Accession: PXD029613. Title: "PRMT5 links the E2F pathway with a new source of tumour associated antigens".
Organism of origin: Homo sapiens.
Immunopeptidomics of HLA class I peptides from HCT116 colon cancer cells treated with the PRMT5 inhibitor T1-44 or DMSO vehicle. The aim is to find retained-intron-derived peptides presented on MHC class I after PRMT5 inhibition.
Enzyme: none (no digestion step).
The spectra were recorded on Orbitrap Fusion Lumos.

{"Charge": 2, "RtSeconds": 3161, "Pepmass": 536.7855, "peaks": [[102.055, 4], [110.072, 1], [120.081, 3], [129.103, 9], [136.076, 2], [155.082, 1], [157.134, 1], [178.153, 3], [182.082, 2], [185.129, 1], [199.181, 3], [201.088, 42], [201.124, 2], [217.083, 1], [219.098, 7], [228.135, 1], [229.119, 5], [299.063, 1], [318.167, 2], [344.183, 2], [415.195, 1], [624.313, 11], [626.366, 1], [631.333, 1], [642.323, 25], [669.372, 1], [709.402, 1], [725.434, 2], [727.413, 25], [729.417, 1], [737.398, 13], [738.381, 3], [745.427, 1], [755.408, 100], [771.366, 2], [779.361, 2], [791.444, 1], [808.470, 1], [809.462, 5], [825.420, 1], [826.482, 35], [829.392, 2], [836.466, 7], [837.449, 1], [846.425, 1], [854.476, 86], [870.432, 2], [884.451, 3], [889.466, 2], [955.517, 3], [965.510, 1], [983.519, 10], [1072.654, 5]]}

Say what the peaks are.
y2 +EA 219.098
y3 +V 318.167
b3 +EER 415.195
b5 +LN 642.323
b6 +L 755.408
b7 +V 854.476
b8 +E 983.519
y2-H2O 201.088
b5-H2O 624.313
b6-H2O 737.398
b6-NH3 738.381
b7-H2O 836.466
b7-NH3 837.449
b8-H2O 965.510
a1 102.055
a6 727.413
a7 826.482
int. VE-CO 201.124
int. LN 228.135
int. VE 229.119

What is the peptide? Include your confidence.
EERLNLVEA (high)

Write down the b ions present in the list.
b3, b5, b6, b7 and b8.

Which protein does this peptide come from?
DNA mismatch repair protein Msh2 (MSH2, P43246), residues 357 to 365.

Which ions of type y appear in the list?
y2 and y3.

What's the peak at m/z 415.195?
That's b3 at m/z 415.195, in other words the first 3 residues (EER), charge 1+.